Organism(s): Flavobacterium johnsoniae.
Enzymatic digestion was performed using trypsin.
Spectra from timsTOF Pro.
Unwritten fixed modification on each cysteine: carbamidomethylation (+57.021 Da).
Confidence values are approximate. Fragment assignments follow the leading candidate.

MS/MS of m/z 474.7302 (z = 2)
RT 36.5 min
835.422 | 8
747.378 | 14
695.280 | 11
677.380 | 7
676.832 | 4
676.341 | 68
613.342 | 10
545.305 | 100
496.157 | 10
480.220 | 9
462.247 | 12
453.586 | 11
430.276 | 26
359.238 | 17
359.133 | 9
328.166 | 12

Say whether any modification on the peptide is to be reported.
Nope.

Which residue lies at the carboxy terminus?
R, arginine.

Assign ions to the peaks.
359.238  y(3)
430.276  y(4)
545.305  y(5)
676.341  y(6)
747.378  y(7)

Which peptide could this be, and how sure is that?
#1 GGSAMDAIAR [99%]